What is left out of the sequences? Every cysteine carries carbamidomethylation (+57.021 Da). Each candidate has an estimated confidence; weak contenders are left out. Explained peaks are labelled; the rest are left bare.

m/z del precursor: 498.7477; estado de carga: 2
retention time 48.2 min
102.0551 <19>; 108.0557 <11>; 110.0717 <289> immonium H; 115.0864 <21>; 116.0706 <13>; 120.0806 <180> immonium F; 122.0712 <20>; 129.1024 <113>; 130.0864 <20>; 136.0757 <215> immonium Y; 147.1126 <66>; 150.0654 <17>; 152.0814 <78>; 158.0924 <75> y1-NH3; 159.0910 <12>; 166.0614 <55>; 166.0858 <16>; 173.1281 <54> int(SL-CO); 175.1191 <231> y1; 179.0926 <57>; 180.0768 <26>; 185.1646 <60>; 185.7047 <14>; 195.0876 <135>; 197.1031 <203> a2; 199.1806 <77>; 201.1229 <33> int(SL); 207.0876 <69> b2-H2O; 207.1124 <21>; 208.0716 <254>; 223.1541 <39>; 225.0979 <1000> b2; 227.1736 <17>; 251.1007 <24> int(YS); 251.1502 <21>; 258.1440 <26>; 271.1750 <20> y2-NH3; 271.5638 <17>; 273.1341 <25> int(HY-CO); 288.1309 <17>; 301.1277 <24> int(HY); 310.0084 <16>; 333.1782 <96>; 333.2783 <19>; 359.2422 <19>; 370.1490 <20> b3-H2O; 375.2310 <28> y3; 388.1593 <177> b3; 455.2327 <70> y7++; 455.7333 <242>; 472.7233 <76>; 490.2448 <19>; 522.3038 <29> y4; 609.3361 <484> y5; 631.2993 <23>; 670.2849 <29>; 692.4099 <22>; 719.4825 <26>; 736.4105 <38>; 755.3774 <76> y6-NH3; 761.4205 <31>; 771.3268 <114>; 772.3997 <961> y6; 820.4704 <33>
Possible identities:
1. SHYSFSLR: 0.99
PTMs: none
Formula: C45H65N13O13
Calculated monoisotopic mass: 995.4825 Da
Bond coverage: 6 of 7
Source protein: Dynein, axonemal, heavy chain 3, isoform D (Dnah3, Q9VZ77)
Protein's organism: Drosophila melanogaster
Order not fixed by the main ion series: S6-L7

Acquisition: organism=Drosophila melanogaster. Proteins were cut into peptides with trypsin. The instrument in this experiment was Q Exactive.